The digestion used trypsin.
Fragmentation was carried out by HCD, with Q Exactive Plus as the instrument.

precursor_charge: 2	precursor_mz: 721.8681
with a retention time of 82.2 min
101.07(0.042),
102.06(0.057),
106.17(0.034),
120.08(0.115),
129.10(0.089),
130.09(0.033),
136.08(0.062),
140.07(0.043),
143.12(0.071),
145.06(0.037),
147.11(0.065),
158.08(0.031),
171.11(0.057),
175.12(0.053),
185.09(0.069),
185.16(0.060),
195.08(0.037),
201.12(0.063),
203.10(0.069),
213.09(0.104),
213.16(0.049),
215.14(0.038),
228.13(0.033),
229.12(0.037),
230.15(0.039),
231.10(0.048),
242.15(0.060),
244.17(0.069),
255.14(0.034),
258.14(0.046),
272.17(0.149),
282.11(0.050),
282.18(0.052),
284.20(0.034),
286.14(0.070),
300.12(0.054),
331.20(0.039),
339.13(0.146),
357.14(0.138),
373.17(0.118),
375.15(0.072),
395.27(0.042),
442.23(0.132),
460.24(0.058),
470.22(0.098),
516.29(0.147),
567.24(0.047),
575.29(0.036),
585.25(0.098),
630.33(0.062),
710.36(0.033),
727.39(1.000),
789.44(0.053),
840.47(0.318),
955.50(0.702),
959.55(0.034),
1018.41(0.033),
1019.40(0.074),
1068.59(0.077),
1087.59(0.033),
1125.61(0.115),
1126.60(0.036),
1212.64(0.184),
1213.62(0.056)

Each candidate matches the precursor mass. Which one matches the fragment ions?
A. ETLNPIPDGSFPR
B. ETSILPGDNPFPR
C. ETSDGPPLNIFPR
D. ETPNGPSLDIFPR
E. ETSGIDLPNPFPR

ETSGIDLPNPFPR (E). Matching b and y ions: 4 for A, 7 for B, 5 for C, 4 for D and 12 for E.

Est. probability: 0.99
Fragment ions:
ion	m/z
a1	102.06
immonium F	120.08
int. GI-CO	143.12
int. SG	145.06
int. GI	171.11
y1	175.12
int. ID-CO	201.12
a2	203.10
b2-H2O	213.09
int. ID	229.12
b2	231.10
y2-NH3	255.14
int. SGI	258.14
y2	272.17
int. GID	286.14
b3-H2O	300.12
b4-H2O	357.14
int. SGID	373.17
b4	375.15
b5-H2O	470.22
y4	516.29
b6-H2O	585.25
y5	630.33
y6-NH3	710.36
y6	727.39
y7	840.47
y8	955.50
y9	1068.59
y10	1125.61
y11	1212.64